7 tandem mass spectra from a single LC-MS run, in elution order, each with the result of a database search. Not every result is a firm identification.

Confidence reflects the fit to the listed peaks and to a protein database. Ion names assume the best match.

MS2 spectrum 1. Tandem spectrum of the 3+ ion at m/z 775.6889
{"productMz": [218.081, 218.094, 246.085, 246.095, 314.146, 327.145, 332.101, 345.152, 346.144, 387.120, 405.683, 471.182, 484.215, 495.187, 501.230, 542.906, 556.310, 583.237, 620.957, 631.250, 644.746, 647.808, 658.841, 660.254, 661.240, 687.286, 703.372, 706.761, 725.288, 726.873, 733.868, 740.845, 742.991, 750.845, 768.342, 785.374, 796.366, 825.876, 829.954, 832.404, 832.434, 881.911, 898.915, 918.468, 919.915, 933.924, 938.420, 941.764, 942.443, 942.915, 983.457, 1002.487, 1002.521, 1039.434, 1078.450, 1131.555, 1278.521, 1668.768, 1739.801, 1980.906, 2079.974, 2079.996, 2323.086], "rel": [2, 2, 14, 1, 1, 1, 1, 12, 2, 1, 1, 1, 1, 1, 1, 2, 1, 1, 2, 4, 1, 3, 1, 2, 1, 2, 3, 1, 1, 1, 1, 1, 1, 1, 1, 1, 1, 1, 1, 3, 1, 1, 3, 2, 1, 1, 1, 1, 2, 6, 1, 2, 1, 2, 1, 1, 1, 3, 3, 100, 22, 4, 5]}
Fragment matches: y6 (703.37); y7 (832.40); y9 (1002.52); y10 (1131.56); y11++ (647.81); y13++ (740.85); y15 (1668.77); y16 (1739.80); y17++ (898.92); y18++ (942.44); y19 (1980.91); y20 (2079.97); b2 (246.10); b3 (345.15); y15-H2O++ (825.88); y18-NH3++ (933.92); b3-H2O (327.15); a2 (218.09); internal PSGAST (501.23)
ID: (+57.02)-GMVPSGASTGEYEAVELRDGDK
Match confidence: 70%

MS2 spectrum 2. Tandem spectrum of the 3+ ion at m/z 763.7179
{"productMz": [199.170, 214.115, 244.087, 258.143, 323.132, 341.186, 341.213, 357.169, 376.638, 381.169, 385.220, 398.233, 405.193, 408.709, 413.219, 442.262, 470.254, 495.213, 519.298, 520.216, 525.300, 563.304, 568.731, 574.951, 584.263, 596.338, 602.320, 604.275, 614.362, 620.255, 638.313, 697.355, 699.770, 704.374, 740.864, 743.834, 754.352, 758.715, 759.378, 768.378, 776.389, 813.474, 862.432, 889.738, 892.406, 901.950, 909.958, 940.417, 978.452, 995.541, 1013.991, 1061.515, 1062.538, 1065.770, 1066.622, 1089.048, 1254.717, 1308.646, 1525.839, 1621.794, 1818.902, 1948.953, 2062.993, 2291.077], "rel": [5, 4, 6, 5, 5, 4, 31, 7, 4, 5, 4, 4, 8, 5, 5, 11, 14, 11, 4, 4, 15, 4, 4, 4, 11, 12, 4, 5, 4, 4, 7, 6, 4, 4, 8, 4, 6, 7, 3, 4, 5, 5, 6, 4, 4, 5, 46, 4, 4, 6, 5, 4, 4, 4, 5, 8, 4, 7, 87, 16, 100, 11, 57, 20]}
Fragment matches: none made
ID: none found

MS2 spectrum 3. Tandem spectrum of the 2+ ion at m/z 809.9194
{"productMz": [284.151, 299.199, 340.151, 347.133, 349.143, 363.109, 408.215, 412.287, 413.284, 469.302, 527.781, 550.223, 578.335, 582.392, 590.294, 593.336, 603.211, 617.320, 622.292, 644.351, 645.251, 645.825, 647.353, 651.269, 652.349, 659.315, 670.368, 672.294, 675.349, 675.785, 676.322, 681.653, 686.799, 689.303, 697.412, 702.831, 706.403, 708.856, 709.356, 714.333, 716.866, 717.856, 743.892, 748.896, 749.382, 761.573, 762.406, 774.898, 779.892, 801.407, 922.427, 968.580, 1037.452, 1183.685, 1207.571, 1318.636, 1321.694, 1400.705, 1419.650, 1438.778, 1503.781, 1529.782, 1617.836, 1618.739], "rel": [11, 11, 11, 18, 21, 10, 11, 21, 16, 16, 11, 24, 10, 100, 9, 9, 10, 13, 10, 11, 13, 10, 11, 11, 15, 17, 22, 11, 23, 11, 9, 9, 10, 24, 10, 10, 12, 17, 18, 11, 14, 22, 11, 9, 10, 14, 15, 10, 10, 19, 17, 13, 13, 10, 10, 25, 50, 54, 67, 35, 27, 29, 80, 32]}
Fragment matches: y5 (550.22); y6 (651.27); y9 (922.43); y10 (1037.45); y12 (1207.57); b4 (412.29); b5 (469.30); b6 (582.39); b7 (697.41); b10 (968.58); b12 (1183.69); b15 (1529.78); precursor-NH3++ (801.41); internal SC(+57.02)V (347.13)
ID: GKIIGIDLGTTNSC(+57.02)VA
Match confidence: 75%

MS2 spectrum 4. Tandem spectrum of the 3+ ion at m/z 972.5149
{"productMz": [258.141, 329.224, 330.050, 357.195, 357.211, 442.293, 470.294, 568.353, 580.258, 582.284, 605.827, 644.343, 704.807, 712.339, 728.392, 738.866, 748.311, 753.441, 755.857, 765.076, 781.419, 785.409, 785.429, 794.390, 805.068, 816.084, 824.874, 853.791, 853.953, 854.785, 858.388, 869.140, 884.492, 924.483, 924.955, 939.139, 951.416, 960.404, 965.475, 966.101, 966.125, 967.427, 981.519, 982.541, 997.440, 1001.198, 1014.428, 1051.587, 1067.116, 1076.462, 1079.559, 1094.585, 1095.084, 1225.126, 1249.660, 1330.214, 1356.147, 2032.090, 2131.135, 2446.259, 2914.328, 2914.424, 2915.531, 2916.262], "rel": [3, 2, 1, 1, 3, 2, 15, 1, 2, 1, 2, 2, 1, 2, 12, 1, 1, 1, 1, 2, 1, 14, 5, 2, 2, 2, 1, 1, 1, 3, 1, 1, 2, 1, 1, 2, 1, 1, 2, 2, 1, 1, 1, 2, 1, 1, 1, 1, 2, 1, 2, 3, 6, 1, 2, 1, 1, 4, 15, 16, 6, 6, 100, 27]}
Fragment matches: y8 (728.39); y9 (785.41); y10 (884.49); y18++ (853.95); y20++ (982.54); y25 (2446.26); b3 (258.14); b4 (357.21); b5 (470.29); b20 (2032.09); b21 (2131.14); b22++ (1094.59); b26++ (1249.66); precursor (2915.53); b22++ iso1 (1095.08)
ID: SGIVLPGQAQ(+0.98)EKPQQAEVVAVGPGGVVDGK
Match confidence: 40%
Close rivals: SGIVLPGQ(+0.98)AQEKPQQAEVVAVGPGGVVDGK [35%]
Localization is not certain.

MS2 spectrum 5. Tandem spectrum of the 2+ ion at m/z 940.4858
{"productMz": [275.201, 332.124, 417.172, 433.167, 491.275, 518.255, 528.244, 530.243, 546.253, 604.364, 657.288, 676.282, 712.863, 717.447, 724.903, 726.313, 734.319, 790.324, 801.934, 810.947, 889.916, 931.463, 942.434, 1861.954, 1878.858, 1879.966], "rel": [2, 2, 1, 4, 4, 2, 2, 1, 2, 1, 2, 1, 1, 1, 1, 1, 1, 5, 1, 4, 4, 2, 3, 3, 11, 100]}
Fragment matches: none made
ID: none found

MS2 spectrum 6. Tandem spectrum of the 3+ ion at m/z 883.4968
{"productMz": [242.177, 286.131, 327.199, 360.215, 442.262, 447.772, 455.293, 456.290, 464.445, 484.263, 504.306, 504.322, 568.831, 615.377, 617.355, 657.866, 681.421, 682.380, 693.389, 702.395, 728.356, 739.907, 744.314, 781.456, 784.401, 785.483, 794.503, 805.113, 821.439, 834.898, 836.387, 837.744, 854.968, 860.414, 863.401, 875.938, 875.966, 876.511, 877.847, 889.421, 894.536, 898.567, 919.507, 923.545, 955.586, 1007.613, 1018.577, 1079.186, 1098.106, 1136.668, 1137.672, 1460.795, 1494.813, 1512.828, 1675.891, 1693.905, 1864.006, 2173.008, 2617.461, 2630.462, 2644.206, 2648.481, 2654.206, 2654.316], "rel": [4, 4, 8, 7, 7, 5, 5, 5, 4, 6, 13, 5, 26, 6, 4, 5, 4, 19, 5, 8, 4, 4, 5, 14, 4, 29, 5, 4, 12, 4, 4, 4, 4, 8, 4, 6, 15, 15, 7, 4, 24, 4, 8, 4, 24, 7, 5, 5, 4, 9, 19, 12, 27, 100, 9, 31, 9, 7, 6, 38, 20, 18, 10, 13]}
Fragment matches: y4 (360.22); y7 (615.38); y9 (785.48); y10 (898.57); y11 (955.59); y15++ (657.87); y17 (1512.83); y18++ (821.44); b3 (327.20); b4 (455.29); b8 (781.46); b9 (894.54); b9++ (447.77); b10 (1007.61); b10++ (504.32); b11 (1136.67); b11++ (568.83); b12++ (617.36); b15++ (739.91); b17 (1693.91); b18++ (875.97); b19 (1864.01); y17-H2O (1494.81); b9-H2O (876.51); b14-H2O++ (702.40); b15-H2O (1460.80); b17-H2O (1675.89); precursor (2648.48)
ID: (+57.02)-GVLKPGATIIEPTSGNTGIGLAAIAAAK
Match confidence: 35%

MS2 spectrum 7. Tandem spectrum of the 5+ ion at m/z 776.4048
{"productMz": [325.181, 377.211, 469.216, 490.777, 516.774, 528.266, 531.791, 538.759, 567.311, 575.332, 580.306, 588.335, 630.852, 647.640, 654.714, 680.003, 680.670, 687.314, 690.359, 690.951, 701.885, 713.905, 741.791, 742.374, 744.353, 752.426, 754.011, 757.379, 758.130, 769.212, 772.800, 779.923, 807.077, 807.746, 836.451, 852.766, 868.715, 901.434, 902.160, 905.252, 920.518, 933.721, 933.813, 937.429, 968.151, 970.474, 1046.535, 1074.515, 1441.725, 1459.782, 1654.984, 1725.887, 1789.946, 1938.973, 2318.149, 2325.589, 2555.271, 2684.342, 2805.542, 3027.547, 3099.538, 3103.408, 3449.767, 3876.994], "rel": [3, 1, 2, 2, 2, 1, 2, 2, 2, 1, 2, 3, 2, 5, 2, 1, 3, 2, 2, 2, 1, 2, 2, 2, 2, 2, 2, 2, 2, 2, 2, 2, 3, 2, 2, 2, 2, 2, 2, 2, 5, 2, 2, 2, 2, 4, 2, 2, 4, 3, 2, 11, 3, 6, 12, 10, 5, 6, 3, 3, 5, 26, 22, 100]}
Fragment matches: y9 (937.43); y9++ (469.22); y10 (1074.52); y18++ (901.43); y20+++ (680.00); y25 (2555.27); y26 (2684.34); y33 (3449.77); b7 (752.43); b13 (1459.78); b14++ (779.92); b17++ (920.52); y6-H2O (588.34); b10-H2O++ (531.79); precursor-NH3^5 (772.80); precursor (3876.99)
ID: DALKPNLVQTLEHVPAIVHGGPFANIAHGC(+57.02)NSVTATK picked at isotope +1
Match confidence: 80%

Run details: Cleaved with trypsin.